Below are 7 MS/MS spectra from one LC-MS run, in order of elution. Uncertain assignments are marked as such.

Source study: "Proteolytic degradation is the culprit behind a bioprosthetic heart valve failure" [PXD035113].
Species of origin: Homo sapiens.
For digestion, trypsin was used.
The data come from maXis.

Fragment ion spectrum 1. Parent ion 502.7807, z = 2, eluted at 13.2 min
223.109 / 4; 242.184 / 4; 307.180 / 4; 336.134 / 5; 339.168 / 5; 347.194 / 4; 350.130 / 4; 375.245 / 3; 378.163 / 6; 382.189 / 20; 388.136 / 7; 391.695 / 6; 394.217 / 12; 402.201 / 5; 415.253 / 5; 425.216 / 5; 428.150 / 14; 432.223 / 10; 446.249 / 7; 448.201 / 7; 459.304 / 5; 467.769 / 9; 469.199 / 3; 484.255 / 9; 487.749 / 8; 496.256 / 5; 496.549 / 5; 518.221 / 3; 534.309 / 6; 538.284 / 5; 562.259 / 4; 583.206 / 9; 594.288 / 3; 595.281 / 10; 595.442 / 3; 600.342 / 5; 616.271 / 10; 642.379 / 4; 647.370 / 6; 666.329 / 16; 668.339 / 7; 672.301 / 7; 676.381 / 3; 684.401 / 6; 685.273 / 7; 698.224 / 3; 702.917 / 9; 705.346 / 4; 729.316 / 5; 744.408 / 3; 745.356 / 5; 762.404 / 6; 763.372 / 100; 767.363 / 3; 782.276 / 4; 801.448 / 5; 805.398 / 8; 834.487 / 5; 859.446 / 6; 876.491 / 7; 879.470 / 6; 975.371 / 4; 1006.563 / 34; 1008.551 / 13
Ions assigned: none
Top hit: unknown
Precursor neutral mass: 1003.547 Da

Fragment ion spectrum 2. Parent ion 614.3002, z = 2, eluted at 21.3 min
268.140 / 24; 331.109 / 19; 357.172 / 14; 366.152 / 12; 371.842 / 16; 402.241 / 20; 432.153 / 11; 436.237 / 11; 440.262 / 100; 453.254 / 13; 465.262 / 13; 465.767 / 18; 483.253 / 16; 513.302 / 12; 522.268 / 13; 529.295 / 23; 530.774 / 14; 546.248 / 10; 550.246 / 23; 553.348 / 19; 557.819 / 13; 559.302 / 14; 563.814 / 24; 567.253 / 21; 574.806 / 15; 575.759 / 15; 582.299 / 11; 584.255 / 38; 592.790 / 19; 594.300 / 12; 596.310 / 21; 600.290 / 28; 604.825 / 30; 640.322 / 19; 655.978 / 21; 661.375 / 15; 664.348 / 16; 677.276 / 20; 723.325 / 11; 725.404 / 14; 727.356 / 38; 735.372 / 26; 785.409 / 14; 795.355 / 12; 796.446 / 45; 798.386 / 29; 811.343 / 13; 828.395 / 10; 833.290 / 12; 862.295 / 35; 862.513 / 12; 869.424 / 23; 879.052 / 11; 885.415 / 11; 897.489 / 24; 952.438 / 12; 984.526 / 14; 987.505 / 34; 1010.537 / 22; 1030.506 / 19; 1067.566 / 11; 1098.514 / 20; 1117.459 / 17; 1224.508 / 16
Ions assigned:
y4	440.262
y5	553.348
y7	796.446
y8	897.489
y9	984.526
y10	1067.566
b3	331.109
b4	432.153
Top hit: C[+57.0215]T[-18.0106]STGWIPAPR
Match confidence: good
Calculated monoisotopic mass: 1226.5866 Da; Precursor neutral mass: 1226.586 Da; Order taken from the database: G5-W6, P8-R11

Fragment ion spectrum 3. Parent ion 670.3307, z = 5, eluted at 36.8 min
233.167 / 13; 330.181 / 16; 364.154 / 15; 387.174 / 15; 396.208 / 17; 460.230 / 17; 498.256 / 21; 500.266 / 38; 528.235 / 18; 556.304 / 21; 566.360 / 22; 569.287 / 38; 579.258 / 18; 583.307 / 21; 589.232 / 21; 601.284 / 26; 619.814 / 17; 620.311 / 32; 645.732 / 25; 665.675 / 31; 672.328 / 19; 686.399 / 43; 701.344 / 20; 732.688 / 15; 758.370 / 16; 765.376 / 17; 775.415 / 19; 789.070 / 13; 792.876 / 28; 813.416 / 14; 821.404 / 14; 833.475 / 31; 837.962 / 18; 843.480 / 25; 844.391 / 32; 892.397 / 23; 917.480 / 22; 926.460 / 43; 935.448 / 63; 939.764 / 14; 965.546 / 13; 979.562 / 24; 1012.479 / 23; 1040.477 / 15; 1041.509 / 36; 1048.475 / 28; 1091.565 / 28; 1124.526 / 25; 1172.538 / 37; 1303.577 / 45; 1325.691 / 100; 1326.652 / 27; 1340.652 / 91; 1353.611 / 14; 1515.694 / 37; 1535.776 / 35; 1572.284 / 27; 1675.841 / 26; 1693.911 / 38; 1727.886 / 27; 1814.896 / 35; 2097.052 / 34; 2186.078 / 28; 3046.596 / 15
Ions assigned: none
Top hit: no confident match
Precursor neutral mass: 3346.617 Da

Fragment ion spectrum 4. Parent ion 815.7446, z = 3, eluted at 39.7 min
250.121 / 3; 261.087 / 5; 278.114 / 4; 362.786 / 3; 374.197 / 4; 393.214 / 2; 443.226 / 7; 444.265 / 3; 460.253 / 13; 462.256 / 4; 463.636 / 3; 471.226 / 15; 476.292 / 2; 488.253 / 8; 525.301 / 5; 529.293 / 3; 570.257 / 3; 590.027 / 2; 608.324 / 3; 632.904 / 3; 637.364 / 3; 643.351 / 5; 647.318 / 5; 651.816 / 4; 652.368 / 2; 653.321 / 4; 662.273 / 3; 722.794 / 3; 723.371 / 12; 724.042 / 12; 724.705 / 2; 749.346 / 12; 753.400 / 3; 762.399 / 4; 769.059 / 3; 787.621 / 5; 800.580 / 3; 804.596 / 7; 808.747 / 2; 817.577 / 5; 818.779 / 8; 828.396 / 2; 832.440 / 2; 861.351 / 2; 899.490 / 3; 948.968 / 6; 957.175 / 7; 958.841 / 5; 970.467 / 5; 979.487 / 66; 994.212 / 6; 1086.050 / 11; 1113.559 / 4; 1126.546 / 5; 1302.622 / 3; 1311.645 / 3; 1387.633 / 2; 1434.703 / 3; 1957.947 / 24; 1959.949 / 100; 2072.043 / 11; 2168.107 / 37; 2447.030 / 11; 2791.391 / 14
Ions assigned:
y12	1302.622
y12^2	651.816
y18	1957.947
y18^2	979.487
y20	2168.107
y20^3	723.371
b2	278.114
b4	488.253
y10-NH3	1113.559
y18-H2O^2	970.467
b2-NH3	261.087
b4-NH3	471.226
b7-H2O	753.400
b10-NH3	1126.546
a2	250.121
a4	460.253
int(PSVQL)	525.301
Top hit: YNPIPSVQLMGN[+0.9840]GFHFLAGEPR
Match confidence: tentative
Precursor neutral mass: 2444.212 Da

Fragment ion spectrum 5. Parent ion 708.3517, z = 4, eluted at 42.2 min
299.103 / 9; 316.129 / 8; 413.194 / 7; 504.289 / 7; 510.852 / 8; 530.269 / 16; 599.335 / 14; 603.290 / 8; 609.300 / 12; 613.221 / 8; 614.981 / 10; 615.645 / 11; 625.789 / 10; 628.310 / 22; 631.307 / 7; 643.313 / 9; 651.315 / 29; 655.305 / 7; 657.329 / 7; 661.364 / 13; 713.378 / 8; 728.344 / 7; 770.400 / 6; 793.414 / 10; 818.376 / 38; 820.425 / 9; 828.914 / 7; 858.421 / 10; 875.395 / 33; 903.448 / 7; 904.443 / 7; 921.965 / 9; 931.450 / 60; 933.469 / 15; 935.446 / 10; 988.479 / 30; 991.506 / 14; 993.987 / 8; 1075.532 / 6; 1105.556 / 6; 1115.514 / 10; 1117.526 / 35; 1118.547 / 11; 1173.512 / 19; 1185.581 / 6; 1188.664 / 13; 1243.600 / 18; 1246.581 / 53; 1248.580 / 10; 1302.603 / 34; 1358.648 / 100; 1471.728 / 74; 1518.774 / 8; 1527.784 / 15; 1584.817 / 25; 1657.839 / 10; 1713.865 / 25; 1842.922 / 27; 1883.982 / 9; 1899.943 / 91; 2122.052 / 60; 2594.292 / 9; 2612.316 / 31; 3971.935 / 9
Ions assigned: none
Top hit: unidentified
Precursor neutral mass: 2829.378 Da

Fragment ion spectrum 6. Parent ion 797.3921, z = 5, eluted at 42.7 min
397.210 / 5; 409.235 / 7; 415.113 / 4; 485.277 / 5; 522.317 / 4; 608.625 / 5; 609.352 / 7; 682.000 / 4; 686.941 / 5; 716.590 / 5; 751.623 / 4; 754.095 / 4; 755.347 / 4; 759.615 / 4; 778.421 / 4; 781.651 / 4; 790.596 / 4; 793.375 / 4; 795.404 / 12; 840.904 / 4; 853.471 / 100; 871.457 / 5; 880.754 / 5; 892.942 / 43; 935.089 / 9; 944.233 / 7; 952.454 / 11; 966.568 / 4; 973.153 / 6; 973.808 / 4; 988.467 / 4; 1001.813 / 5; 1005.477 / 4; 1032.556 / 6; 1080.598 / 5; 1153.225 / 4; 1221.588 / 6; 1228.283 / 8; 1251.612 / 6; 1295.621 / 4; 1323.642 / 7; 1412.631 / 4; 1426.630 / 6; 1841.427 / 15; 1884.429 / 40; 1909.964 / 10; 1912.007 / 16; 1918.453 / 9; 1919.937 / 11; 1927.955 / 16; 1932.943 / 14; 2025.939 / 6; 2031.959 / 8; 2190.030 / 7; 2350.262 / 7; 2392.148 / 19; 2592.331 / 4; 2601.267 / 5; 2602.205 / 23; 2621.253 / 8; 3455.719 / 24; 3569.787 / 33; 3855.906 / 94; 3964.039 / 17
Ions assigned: none
Top hit: unidentified
Precursor neutral mass: 3981.924 Da

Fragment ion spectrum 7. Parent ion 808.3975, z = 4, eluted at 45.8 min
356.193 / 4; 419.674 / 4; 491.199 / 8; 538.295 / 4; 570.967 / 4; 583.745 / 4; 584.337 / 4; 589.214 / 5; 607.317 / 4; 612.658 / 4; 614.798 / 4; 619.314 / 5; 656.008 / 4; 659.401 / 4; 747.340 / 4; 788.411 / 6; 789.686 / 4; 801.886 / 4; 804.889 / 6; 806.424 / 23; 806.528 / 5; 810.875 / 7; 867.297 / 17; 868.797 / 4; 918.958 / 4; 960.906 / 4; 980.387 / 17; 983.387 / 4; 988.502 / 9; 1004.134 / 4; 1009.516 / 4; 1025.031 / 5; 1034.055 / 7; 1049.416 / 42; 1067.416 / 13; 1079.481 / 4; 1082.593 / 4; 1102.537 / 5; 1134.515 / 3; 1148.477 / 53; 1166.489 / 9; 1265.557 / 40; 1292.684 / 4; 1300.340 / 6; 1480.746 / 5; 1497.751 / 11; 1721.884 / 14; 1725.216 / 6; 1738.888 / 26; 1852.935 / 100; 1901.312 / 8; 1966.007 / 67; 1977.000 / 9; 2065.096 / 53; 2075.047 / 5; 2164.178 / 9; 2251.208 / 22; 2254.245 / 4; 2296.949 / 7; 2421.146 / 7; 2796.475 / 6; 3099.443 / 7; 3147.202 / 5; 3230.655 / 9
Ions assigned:
y8	988.502
y12	1497.751
y14	1738.888
y15	1852.935
y16	1966.007
y16^3	656.008
y17	2065.096
y18	2164.178
y18^2	1082.593
y19	2251.208
b5	589.214
b7	867.297
b8	980.387
b9	1067.416
b10	1166.489
b11	1265.557
y12-NH3	1480.746
y14-NH3	1721.884
b9-H2O	1049.416
b10-H2O	1148.477
int(LNQ)	356.193
Top hit: MPC[+57.0215]AEDYLSVVLNQLC[+57.0215]VLHEK[+57.0215]TPVSDR
Match confidence: speculative
Could also be: MPC[+57.0215]AEDYLSVVLNQLC[+57.0215]VLHE[+57.0215]KTPVSDR, speculative; MPC[+57.0215]AEDYLSVVLNQLC[+57.0215]VLHEKTPVSD[+57.0215]R, speculative
Positional isomers that this scan does not fully resolve.
Precursor neutral mass: 3229.561 Da